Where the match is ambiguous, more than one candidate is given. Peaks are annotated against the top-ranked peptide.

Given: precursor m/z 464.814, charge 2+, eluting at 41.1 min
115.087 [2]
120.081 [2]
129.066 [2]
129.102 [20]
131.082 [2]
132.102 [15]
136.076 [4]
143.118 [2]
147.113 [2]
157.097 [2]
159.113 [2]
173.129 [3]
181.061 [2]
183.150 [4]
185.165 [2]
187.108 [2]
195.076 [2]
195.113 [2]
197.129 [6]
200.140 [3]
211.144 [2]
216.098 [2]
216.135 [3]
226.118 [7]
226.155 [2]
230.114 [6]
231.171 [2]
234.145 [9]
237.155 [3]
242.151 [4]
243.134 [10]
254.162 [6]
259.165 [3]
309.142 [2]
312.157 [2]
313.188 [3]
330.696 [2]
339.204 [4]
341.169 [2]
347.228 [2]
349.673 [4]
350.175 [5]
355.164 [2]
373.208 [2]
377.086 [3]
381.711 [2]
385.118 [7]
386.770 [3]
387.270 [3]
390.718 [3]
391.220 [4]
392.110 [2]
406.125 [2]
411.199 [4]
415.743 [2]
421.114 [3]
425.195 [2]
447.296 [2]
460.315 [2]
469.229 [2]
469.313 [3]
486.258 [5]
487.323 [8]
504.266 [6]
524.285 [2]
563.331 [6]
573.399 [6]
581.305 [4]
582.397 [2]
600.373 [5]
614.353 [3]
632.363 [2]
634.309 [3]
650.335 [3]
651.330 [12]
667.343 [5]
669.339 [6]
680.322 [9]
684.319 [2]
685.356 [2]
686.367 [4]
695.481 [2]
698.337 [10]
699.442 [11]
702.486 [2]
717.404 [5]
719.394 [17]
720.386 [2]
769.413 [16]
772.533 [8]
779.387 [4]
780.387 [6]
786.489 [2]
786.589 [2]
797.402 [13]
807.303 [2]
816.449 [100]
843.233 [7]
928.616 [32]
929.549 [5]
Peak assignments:
y1 147.113
y2 234.145
y3 347.228
y4 460.315
y5 573.399
y7 772.533
y7++ 386.770
b2 157.097
b5 469.313
b6 582.397
b7 695.481
y2-H2O 216.135
b4-NH3 339.204
b5-H2O++ 226.155
a2 129.102
a3 200.140
precursor 928.616
Candidate: GVAKIIISK
Probability correct: 90%
Competing matches: n/a
Modified residues: none
Elemental formula: C43H81N11O11
Share of listed intensity explained: 19%
Backbone bonds with an ion: 6 of 8
From protein: Mediator of RNA polymerase II transcription subunit 1 (MED1, Q15648)
Residues: 1388-1396
Organism: Homo sapiens
Looks chimeric with: LPSKPSSTL/2 at m/z 465.27, with y1 132.102, b2 211.144, y5 504.266, y6 632.363, y7 719.394, y8 816.449

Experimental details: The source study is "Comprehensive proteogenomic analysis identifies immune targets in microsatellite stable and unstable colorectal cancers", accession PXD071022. Species sampled: Homo sapiens. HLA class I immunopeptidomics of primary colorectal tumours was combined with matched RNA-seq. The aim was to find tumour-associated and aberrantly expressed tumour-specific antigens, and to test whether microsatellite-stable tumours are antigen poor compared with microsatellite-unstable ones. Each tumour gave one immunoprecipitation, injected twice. The sample: material: primary tumor tissue (colon); clinical group: gastrointestinal stromal tumor; extract: HLA class I peptides (W6/32 immunoprecipitation). These are peptides measured without any protease digest. Spectra were acquired on Orbitrap Ascend.